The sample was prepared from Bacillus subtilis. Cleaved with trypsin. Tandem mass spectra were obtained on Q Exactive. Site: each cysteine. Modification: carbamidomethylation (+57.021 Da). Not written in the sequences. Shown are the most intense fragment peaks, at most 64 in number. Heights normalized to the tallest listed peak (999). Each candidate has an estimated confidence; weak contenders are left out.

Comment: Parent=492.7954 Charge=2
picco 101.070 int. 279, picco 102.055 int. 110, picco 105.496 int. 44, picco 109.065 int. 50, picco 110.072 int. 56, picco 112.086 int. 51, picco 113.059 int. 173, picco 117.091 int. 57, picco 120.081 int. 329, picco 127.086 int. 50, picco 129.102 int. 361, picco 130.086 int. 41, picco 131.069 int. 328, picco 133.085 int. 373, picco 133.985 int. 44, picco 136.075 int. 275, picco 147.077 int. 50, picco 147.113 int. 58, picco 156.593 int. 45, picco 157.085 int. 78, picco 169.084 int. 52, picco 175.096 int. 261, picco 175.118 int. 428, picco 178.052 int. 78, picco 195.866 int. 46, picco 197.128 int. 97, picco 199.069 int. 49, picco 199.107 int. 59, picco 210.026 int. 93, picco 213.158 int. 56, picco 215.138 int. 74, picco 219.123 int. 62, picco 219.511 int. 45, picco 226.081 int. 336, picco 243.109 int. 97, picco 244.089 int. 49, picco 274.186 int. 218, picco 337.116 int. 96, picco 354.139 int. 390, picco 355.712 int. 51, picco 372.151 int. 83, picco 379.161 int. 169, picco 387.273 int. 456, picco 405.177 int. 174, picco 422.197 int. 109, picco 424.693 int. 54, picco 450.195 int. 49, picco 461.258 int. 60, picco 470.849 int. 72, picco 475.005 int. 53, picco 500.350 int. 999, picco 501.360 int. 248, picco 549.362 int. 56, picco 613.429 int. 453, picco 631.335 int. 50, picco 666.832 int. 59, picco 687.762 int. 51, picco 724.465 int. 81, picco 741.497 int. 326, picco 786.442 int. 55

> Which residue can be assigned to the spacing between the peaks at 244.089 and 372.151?
gap=128.062; residue=glutamine (Q); residue mass=128.059

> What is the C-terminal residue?
Arginine, i.e. R.

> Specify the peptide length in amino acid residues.
The peptide is 8 residues long.

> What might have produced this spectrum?
  ENQILLVR (0.99)

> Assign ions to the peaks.
101.07 Imm-Q | 102.06 a1 | 112.09 Imm-R-NH3 | 175.12 y1 | 213.16 internal-LV | 226.08 b2-H2O | 243.11 internal-NQ | 244.09 b2 | 274.19 y2 | 354.14 b3-H2O | 372.15 b3 | 387.27 y3 | 500.35 y4 | 613.43 y5 | 724.47 y6-NH3 | 741.50 y6

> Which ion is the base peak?
At m/z 500.350 the ion is y4, which denotes the last 4 residues (LLVR), charge 1+.